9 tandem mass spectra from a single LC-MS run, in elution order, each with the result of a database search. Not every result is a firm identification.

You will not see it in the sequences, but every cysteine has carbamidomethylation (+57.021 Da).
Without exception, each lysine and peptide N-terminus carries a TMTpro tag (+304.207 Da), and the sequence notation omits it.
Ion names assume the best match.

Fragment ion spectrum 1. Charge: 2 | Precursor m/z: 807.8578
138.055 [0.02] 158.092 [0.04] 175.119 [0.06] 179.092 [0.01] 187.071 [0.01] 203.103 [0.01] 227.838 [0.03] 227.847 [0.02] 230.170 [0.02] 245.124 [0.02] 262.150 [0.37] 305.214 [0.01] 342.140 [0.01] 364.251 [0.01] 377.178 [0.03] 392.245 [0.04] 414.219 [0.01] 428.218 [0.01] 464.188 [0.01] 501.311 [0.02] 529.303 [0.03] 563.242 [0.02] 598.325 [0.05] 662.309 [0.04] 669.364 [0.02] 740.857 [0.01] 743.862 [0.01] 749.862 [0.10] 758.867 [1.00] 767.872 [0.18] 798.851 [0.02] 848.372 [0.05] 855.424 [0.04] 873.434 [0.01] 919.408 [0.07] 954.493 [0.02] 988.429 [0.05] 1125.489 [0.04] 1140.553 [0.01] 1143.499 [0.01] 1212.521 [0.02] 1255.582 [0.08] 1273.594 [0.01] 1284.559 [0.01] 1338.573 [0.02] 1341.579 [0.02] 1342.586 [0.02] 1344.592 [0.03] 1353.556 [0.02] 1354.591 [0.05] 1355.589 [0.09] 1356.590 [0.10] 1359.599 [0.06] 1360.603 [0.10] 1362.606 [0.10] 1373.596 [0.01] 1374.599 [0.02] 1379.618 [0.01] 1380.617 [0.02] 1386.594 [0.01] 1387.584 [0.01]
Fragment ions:
175.119: y1 +R
262.150: y2 +S
377.178: y3 +D
563.242: y5 +GE
662.309: y6 +V
848.372: y8 +GE
919.408: y9 +A
392.245: b1 +S
529.303: b2 +H
1353.556: b10
158.092: y1-NH3
245.124: y2-NH3
988.429: y10-H3PO4
1125.489: y11-H3PO4
598.325: b3-H3PO4
669.364: b4-H3PO4
855.424: b6-H3PO4
428.218: b6-H3PO4++
954.493: b7-H3PO4
1140.553: b9-H3PO4
1255.582: b10-H3PO4
364.251: a1
501.311: a2
758.867: prec-H3PO4++
798.851: prec-H2O++
187.071: internal GE
305.214: tag ion
Interpretation: SHS(+79.97)AGEVGEDSR [0.99]
Order not fixed by the main ion series: G5-E6, G8-E9

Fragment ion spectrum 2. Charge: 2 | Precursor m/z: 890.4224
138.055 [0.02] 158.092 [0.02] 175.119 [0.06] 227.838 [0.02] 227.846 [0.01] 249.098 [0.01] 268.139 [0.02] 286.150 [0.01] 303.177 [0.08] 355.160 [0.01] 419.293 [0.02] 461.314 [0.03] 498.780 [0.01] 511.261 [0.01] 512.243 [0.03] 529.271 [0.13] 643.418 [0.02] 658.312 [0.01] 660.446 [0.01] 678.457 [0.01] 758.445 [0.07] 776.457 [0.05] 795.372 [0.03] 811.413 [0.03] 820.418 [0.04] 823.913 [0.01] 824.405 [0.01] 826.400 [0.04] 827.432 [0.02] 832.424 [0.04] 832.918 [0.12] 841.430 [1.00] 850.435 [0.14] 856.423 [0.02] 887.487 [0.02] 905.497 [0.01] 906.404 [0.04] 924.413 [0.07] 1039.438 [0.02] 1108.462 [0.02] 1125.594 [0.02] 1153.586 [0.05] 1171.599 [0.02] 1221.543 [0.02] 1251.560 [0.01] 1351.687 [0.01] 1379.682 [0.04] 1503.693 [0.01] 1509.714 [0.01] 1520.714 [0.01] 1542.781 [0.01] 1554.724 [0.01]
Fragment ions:
175.119: y1 +R
303.177: y2 +Q
529.271: y4 +PE
658.312: y5 +E
795.372: y6 +H
924.413: y7 +E
1039.438: y8 +D
461.314: b1 +R
856.423: b4 +LS(+79.97)D
1251.560: b7 +EHE
158.092: y1-NH3
286.150: y2-NH3
511.261: y4-H2O
512.243: y4-NH3
906.404: y7-H2O
1108.462: y9-H3PO4
1221.543: y10-H3PO4
643.418: b3-H3PO4
758.445: b4-H3PO4
887.487: b5-H3PO4
1153.586: b7-H3PO4
1379.682: b9-H3PO4
841.430: prec-H3PO4++
355.160: internal PEQ
Interpretation: RLS(+79.97)DEHEPEQR [0.99]
Order not fixed by the main ion series: L2-S3, P8-E9

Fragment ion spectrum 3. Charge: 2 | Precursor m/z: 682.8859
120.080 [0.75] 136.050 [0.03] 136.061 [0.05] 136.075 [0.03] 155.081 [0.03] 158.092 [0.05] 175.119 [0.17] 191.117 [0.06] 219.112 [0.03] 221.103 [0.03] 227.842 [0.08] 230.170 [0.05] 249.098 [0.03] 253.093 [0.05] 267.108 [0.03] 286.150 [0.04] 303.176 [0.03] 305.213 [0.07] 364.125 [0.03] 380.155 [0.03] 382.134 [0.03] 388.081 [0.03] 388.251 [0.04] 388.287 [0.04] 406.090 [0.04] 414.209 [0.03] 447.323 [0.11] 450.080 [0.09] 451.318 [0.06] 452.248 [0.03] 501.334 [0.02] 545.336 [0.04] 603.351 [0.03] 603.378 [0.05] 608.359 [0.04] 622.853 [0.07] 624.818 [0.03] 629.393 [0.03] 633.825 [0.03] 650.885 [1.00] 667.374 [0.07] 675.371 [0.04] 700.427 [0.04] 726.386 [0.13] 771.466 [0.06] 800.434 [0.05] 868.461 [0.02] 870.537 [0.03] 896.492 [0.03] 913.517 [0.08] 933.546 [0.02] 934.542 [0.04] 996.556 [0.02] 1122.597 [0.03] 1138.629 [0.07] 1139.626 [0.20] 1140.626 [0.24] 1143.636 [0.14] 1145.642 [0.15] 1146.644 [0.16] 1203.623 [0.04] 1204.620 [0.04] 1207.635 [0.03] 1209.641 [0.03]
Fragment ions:
175.119: y1 +R
303.176: y2 +Q
800.434: y7
913.517: y8 +I
452.248: b1 +M(+15.99)
158.092: y1-NH3
286.150: y2-NH3
414.209: y3-NH3
896.492: y8-NH3
501.334: b2-CH4SO
629.393: b3-CH4SO
700.427: b4-CH4SO
771.466: b5-CH4SO
870.537: b6-CH4SO
650.885: prec-CH4SO++
305.213: tag ion
Interpretation: M(+15.99)IQAAVQQR [0.90]
Order not fixed by the main ion series: Q3-Q7

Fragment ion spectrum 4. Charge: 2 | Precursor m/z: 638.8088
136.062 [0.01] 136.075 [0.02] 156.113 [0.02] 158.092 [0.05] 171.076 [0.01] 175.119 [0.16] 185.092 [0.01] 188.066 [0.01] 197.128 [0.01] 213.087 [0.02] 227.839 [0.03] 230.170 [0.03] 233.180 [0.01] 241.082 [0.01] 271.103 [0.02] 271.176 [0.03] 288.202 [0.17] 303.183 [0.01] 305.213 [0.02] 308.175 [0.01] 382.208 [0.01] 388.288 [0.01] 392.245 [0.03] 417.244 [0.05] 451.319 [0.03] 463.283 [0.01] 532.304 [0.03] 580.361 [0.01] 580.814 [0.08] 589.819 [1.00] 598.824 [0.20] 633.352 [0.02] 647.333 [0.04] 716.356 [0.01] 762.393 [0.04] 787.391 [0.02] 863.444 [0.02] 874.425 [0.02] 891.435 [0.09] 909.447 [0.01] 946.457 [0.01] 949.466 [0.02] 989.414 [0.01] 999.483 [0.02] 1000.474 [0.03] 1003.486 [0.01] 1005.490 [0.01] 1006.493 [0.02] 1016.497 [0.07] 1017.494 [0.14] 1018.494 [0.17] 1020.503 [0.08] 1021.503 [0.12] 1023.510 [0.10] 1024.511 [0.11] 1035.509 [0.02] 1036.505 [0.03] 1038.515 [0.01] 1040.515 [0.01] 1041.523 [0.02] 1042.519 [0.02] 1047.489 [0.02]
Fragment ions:
175.119: y1 +R
288.202: y2 +L
417.244: y3 +E
647.333: y5 +TE
392.245: b1 +S
463.283: b2 +A
989.414: b6
158.092: y1-NH3
271.176: y2-NH3
716.356: y6-H3PO4
787.391: y7-H3PO4
532.304: b3-H3PO4
633.352: b4-H3PO4
762.393: b5-H3PO4
891.435: b6-H3PO4
589.819: prec-H3PO4++
305.213: tag ion
Interpretation: SAS(+79.97)TEELR [0.98]
Order not fixed by the main ion series: T4-E5

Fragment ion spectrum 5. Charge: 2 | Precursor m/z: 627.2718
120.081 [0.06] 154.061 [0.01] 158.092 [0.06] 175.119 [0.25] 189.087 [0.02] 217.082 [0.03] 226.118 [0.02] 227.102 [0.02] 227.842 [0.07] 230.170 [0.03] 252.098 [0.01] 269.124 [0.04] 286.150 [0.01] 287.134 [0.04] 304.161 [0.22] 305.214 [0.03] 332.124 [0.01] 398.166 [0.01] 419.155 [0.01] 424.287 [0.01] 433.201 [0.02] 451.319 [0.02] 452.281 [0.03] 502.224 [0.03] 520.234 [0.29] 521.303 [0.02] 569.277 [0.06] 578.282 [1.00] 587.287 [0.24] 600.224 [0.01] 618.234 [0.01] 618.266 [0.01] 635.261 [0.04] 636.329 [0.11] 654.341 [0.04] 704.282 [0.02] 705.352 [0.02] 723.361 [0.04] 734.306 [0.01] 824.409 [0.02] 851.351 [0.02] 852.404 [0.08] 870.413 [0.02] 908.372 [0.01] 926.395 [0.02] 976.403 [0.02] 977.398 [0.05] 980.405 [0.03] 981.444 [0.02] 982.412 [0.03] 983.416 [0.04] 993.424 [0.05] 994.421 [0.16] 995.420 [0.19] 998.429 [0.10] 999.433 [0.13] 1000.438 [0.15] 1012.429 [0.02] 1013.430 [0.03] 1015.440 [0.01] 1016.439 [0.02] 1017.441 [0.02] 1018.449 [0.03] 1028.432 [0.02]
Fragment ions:
175.119: y1 +R
304.161: y2 +E
433.201: y3 +E
520.234: y4 +S
635.261: y5 +D
452.281: b1 +F
734.306: b3 +S(+79.97)D
158.092: y1-NH3
286.150: y2-H2O
287.134: y2-NH3
502.224: y4-H2O
618.234: y5-NH3
704.282: y6-H3PO4
521.303: b2-H3PO4
636.329: b3-H3PO4
723.361: b4-H3PO4
852.404: b5-H3PO4
981.444: b6-H3PO4
424.287: a1
578.282: prec-H3PO4++
618.266: prec-H2O++
189.087: internal SE-CO
217.082: internal SE
120.081: F immonium
305.214: tag ion
Interpretation: FS(+79.97)DSEER [0.99]
Order not fixed by the main ion series: none

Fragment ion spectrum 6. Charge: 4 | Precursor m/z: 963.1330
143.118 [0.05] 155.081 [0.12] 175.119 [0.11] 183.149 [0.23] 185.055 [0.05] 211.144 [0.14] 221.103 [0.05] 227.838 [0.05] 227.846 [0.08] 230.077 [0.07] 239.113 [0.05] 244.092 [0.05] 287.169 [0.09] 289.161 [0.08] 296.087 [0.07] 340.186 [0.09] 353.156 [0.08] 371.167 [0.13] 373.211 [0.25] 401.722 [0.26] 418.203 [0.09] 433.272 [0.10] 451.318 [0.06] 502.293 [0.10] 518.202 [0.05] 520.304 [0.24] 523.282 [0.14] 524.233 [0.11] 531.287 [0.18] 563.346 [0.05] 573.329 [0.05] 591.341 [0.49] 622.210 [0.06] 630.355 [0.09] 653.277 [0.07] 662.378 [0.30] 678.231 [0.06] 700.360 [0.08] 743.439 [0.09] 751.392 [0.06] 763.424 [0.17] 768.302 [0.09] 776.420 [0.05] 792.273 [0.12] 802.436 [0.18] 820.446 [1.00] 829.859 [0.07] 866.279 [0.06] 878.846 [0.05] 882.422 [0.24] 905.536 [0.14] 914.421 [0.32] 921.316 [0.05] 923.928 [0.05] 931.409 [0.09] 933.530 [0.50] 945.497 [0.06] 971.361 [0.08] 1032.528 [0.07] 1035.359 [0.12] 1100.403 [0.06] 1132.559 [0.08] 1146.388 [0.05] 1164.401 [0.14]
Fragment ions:
371.167: y3 +HTN
518.202: y4 +M(+15.99)
678.231: y5 +C
792.273: y6 +N
921.316: y7 +E
1035.359: y8 +N
1164.401: y9 +E
433.272: b2 +GA
520.304: b3 +S
591.341: b4 +A
662.378: b5 +A
763.424: b6 +T
820.446: b7 +G
933.530: b8 +I
353.156: y3-H2O
971.361: y8-CH4SO
1100.403: y9-CH4SO
1146.388: y9-H2O
502.293: b3-H2O
573.329: b4-H2O
802.436: b7-H2O
563.346: a4
905.536: a8
183.149: internal IP-CO
211.144: internal IP
221.103: internal HT-H2O
230.077: internal ND
239.113: internal HT
244.092: internal EN
340.186: internal PLE
622.210: internal PLES(+79.97)D
Interpretation: GASAATGIPLES(+79.97)DEDSNDNDNDIENENCM(+15.99)HTN [0.50]; GASAATGIPLESDEDS(+79.97)NDNDNDIENENCM(+15.99)HTN [0.40]
Localization is not certain.

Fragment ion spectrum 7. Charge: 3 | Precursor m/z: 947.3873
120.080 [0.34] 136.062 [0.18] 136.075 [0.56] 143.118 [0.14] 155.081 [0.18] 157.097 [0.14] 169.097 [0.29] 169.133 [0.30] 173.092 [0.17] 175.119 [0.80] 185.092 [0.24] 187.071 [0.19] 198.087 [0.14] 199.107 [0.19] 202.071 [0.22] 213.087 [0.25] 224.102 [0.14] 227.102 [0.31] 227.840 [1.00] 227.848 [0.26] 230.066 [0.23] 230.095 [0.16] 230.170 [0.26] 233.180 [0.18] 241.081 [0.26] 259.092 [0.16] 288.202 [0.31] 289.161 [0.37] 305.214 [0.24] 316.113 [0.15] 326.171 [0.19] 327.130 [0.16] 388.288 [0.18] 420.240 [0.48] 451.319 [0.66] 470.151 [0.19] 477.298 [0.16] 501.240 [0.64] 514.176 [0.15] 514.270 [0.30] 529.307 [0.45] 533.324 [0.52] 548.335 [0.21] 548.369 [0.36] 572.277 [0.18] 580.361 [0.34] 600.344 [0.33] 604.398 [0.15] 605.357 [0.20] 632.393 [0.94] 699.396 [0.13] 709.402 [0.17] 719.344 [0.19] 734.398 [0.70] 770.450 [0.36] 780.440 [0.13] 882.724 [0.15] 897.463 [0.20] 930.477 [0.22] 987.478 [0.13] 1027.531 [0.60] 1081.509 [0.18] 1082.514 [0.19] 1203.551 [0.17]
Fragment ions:
175.119: y1 +R
288.202: y2 +I
477.298: b2 +TA
548.335: b3 +A
605.357: b4 +G
734.398: b5 +E
897.463: b6 +Y
1081.509: b8-H3PO4
136.075: Y immonium
305.214: tag ion
1082.514: b8-H3PO4 isotope
Interpretation: TAAGEYDS(+79.97)VS(+79.97)ESEDEEM(+15.99)LEIR [0.40]; TAAGEYDS(+79.97)VSES(+79.97)EDEEM(+15.99)LEIR [0.40]; TAAGEYDSVS(+79.97)ES(+79.97)EDEEM(+15.99)LEIR [0.10]
Localization is not certain.

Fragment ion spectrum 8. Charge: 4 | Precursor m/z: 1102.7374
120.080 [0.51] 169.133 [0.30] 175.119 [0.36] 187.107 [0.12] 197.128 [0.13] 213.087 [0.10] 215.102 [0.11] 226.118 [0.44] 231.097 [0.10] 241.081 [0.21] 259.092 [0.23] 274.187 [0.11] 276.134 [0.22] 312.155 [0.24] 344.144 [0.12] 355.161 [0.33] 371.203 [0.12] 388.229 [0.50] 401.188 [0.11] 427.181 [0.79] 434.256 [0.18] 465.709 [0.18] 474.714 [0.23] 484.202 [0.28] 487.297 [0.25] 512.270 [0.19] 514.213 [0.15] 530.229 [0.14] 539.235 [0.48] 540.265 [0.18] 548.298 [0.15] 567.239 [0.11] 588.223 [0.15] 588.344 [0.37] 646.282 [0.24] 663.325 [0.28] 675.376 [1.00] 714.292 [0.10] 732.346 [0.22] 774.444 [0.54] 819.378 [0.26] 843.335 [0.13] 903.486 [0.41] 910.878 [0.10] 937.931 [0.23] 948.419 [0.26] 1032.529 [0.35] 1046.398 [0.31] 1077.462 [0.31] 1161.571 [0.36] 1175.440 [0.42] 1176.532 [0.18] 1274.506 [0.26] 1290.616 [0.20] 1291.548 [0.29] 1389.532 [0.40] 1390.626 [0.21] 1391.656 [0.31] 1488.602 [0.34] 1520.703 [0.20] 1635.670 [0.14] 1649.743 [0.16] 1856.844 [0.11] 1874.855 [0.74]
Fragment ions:
175.119: y1 +R
274.187: y2 +V
388.229: y3 +N
487.297: y4 +V
588.344: y5 +T
675.376: y6 +S
774.444: y7 +V
903.486: y8 +E
1032.529: y9 +E
1161.571: y10 +E
1290.616: y11 +E
1391.656: y12 +T
1520.703: y13 +E
1649.743: y14 +E
1874.855: y16 +PQ
937.931: y16++
434.256: b1 +E
548.298: b2 +N
663.325: b3 +D
1046.398: b6 +S(+79.97)SE
1175.440: b7 +E
1274.506: b8 +V
1389.532: b9 +D
1488.602: b10 +V
1635.670: b11 +F
371.203: y3-NH3
1856.844: y16-H2O
732.346: b4-H3PO4
819.378: b5-H3PO4
948.419: b6-H3PO4
1077.462: b7-H3PO4
1176.532: b8-H3PO4
1291.548: b9-H3PO4
1390.626: b10-H3PO4
169.133: internal PV-CO
187.107: internal VS
197.128: internal PV
213.087: internal ET-H2O
215.102: internal VD
226.118: internal PQ
231.097: internal ET
241.081: internal EE-H2O
259.092: internal EE
276.134: internal FQ
312.155: internal PVD
344.144: internal EVD
355.161: internal PQE
427.181: internal PVDD
484.202: internal PQEE
540.265: internal PVDDI
714.292: internal PQEETE
120.080: F immonium
Interpretation: ENDS(+79.97)SEEVDVFQGSSPVDDIPQEETEEEEVSTVNVR [0.85]; ENDSS(+79.97)EEVDVFQGSSPVDDIPQEETEEEEVSTVNVR [0.15]
Localization is not certain.
Order not fixed by the main ion series: S4-E6, Q12-I20, P21-Q22

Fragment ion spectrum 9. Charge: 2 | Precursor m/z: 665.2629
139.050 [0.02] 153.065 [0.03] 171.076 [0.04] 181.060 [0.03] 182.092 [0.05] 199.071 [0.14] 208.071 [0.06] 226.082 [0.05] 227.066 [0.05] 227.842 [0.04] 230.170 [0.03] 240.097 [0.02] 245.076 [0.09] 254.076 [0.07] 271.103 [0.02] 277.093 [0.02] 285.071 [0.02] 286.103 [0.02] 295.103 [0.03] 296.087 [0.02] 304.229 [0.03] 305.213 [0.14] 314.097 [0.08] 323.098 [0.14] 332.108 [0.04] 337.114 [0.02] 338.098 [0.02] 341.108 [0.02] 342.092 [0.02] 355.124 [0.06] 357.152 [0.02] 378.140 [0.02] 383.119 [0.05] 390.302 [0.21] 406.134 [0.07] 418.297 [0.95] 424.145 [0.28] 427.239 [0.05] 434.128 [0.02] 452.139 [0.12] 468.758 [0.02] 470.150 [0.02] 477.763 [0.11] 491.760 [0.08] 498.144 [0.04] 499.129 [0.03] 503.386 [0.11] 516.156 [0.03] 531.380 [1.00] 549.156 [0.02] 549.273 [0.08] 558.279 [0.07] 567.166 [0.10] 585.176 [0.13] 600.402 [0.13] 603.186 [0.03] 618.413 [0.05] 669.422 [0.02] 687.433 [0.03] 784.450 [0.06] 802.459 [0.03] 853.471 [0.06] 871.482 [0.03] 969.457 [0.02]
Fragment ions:
418.297: b1 +L
531.380: b2 +I
618.413: b3 +S
245.076: y2-H2O
332.108: y3-H3PO4
600.402: b3-H2O
687.433: b4-H3PO4
802.459: b5-H3PO4
969.457: b6-H3PO4
390.302: a1
503.386: a2
305.213: tag ion
Interpretation: LISS(+79.97)DS(+79.97)ED [0.85]; LIS(+79.97)SDS(+79.97)ED [0.15]
Localization is not certain.
Order not fixed by the main ion series: S4-D8

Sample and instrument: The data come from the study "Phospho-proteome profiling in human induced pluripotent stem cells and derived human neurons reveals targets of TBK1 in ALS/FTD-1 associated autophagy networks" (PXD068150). organism=Homo sapiens. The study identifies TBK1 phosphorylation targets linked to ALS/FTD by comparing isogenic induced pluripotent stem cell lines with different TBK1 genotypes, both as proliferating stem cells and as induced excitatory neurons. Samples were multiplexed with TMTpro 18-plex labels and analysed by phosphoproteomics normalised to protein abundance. Recorded for this sample: method: TMTpro 18-plex, Orbitrap HCD MS2. Protease for the digest: trypsin. Fragmentation = HCD.